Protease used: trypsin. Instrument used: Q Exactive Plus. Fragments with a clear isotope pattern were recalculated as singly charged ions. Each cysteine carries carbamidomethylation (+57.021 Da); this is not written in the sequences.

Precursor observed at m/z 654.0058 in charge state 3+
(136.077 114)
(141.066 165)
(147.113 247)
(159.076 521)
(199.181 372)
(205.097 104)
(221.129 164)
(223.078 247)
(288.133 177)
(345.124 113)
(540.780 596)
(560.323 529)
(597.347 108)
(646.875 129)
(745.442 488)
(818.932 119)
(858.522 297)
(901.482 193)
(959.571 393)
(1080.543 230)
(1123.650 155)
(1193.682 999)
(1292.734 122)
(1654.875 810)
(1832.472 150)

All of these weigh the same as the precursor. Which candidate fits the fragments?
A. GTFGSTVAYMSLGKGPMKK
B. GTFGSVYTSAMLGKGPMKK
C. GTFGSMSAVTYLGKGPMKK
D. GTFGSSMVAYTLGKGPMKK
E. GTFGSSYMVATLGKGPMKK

Candidate D. The number of matched b and y ions is 7 for A, 7 for B, 9 for C, 12 for D and 8 for E.

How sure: very high, 99%
What each peak is:
136.077 → imm(Y)
141.066 → b2-H2O
147.113 → y1
159.076 → b2
205.097 → FG internal
288.133 → b3-H2O
560.323 → y5
597.347 → y11++
646.875 → y12++
745.442 → y7
818.932 → y16-H2O++
858.522 → y8
901.482 → y17++
959.571 → y9
1193.682 → y11
1292.734 → y12
1654.875 → y16